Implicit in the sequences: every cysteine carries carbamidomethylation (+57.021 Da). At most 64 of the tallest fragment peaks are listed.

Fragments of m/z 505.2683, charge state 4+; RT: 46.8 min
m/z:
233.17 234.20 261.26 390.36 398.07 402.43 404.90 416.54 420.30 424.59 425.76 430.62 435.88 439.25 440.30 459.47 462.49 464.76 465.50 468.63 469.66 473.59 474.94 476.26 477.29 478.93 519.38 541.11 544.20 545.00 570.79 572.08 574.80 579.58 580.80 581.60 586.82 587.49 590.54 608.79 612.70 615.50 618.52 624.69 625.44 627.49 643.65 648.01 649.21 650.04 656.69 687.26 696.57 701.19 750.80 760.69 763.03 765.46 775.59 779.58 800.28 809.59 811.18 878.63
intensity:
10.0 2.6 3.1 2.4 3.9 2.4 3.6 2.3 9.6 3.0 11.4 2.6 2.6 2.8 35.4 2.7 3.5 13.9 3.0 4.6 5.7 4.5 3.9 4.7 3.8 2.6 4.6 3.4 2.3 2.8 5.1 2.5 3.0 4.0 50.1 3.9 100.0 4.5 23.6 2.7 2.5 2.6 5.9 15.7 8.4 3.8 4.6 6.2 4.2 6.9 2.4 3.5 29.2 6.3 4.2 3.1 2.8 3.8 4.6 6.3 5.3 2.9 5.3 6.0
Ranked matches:
1. FIHTKPN[Deamidated]RFEEVVWSK (0.95)
Modifications: deamidation on N7
Calculated mass: 2017.0421 Da
Measured neutral mass: 2017.044 Da
Stretches of unproven order: F1-I2, H3-K5, P6-N7, R8-E11, W14-K16
Interpreted peaks:
ion	m/z
a2+	233.17
b2+	261.26
y3+	420.30
y11+++	464.76
y4+	519.38
y14+++	586.82
y9++	590.54
y5+	618.52
y15+++ or b15+++	624.69
y11++	696.57

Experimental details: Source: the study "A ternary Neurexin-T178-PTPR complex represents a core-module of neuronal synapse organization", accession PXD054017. Species listed for the study: Mus musculus and Rattus norvegicus. Sample conditions: material: brain membrane fraction; treatment: affinity purification with anti-NLGN2; method: Orbitrap Elite, CID top10. Cleavage enzyme: trypsin. Fragment m/z values are accurate only to about 0.5.